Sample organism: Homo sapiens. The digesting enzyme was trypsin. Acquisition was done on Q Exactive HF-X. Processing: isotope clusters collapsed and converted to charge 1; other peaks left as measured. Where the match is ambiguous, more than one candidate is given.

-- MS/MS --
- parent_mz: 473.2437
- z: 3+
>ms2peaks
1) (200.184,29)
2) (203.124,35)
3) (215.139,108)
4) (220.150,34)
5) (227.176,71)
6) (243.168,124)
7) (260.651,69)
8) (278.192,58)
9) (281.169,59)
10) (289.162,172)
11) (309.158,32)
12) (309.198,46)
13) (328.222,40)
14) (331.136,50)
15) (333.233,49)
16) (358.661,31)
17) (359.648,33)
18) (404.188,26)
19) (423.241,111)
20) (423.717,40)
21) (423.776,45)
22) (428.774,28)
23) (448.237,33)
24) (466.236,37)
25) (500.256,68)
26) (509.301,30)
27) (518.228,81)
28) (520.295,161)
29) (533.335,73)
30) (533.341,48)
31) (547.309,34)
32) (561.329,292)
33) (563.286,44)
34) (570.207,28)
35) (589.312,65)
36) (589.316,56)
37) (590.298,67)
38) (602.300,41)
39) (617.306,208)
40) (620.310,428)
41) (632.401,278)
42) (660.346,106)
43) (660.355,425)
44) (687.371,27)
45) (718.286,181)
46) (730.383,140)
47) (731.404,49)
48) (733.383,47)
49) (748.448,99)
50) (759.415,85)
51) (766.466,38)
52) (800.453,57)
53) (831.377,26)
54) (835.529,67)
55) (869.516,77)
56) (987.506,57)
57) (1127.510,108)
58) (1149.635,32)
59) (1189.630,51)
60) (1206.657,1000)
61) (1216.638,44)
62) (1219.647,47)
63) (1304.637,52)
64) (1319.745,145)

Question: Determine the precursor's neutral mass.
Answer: Take the m/z, subtract 1.00728, multiply what remains by 3, and you get 1416.709 Da.

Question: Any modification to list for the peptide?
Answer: Yes, modified as follows: a heavy SILAC label on R3, phosphorylation on S8 and a heavy SILAC label on R12.

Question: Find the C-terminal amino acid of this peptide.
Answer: R, that is, arginine.

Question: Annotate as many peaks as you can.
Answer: 309.198 [y2 +QR(+6.02)], 423.241 [y3 +N], 520.295 [y4 +P], 260.651 [y4(2+)], 1304.637 [y11], 333.233 [b3 +IGR(+6.02)], 561.329 [b5 +PM], 281.169 [b5(2+)], 589.316 [y5-H3PO4], 660.355 [y6-H3PO4], 759.415 [y7-H3PO4], 987.506 [y9-H3PO4], 1149.635 [y10-H3PO4], 1206.657 [y11-H3PO4], 800.453 [b8-H3PO4], 533.335 [a5], 220.150 [GR(+6.02) internal]

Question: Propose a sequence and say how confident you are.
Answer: IGR(+6.02)PMVAS(+79.97)PNQR(+6.02) (prob. 99%)